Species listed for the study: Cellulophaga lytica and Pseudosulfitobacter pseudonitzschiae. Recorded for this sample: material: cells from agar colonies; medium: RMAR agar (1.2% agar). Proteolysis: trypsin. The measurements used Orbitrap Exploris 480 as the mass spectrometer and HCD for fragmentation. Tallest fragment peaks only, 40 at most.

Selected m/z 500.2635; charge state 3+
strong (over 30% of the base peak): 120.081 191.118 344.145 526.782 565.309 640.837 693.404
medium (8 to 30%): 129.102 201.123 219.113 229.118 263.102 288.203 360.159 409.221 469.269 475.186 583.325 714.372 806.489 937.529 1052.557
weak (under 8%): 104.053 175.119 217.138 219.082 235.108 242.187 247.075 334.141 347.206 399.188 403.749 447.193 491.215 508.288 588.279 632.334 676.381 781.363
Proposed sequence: AFDIDMIKGVYAR - firm, 99%
Modified residues: none
Precursor mass error: +2.5 ppm
Bond coverage: 11 of 12
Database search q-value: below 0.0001
Protein's organism: Cellulophaga lytica
Neutral mass: 1497.769 Da
Order not fixed by the main ion series: Y11-A12
Peaks accounted for: 104.053 M immonium | 120.081 F immonium | 175.119 y1 | 191.118 a2 | 201.123 int DI-CO | 219.082 int DM-CO | 219.113 b2 | 229.118 int DI | 235.108 int YA | 242.187 int IK | 247.075 int DM | 263.102 int FD | 334.141 b3 | 344.145 int DID | 347.206 y6++ | 360.159 int IDM | 403.749 y7++ | 409.221 y3 | 469.269 y8++ | 475.186 int DIDM | 491.215 int FDID | 508.288 y4 | 526.782 y9++ | 565.309 y5 | 583.325 y10++ | 640.837 y11++ | 676.381 y6-NH3 | 693.404 y6 | 714.372 y12++ | 806.489 y7 | 937.529 y8 | 1052.557 y9